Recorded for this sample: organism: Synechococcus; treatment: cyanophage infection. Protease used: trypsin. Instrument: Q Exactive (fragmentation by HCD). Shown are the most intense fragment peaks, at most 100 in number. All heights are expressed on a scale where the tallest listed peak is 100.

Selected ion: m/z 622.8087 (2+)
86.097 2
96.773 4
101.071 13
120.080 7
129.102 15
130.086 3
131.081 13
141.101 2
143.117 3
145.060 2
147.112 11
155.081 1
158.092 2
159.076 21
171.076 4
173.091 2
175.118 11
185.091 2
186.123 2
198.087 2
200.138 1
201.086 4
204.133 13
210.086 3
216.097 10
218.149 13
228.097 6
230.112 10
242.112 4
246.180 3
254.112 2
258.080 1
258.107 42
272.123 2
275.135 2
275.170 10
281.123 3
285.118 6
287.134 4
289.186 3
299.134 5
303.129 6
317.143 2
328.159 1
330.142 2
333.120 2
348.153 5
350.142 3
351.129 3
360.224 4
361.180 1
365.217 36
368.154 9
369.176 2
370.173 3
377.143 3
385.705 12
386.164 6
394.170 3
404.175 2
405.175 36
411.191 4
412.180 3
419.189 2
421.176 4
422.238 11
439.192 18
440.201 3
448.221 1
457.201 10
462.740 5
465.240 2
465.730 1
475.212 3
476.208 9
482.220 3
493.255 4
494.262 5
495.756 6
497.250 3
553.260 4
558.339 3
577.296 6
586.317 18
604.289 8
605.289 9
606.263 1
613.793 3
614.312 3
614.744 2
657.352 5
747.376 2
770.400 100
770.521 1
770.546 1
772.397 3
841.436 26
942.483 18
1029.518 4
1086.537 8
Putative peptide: SAGSTAP(ox)APEAAAK
Chance of being right: 90%
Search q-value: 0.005 | Observed mass: 1243.603 Da | Residues whose order the peaks leave open: S1-A2, P9-E10
Assigned peaks:
770.400  y_8
841.436  y_9
159.076  b_2
942.483  y_10
586.317  y_6
129.102  y_1-18
218.149  y_2
131.081  a_2
385.705  y_8^2
147.112  y_1
457.201  b_6-18
216.097  b_3
1086.537  y_12
386.164  b_5-18
285.118  b_4-18
303.129  b_4
657.352  y_7
462.740  y_10-18^2
553.260  int. P(ox)APEAA
201.086  int. EA
360.224  y_4
1029.518  y_11
475.212  b_6
130.086  y_1-17
289.186  y_3
482.220  int. P(ox)APEA
275.135  a_4
404.175  b_5
198.087  b_3-18
173.091  int. TA
145.060  int. GS
254.112  int. EAA-18
272.123  int. EAA
185.091  int. AP(ox)
317.143  int. AGST
369.176  int. APEA
200.138  y_2-18
155.081  int. TA-18